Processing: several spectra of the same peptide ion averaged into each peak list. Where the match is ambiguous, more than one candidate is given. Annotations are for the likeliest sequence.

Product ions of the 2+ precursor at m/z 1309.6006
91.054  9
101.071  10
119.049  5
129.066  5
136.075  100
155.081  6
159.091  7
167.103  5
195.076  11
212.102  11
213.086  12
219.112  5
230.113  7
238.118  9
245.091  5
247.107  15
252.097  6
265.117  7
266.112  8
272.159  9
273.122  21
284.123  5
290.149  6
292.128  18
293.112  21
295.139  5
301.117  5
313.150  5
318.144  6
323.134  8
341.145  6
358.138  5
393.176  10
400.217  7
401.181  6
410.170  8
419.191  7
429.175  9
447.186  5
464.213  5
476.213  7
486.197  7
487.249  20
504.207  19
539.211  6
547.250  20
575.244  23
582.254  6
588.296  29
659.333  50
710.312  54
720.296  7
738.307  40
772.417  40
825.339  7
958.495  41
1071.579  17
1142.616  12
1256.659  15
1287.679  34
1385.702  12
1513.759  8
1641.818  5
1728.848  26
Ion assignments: {"a2": 101.071, "b2": 129.066, "immonium Y": 136.075, "immonium W": 159.091, "b3": 292.128, "b7-H2O": 825.339}
Sequence: GAYEMAY(cam)SQQENALWLATSQSR(cam) (tentative); else GAYEMAY(cam)SQQENALWIATSQSR(cam) (speculative)

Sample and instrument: This sample is of Escherichia coli origin. Ions fragmented via HCD.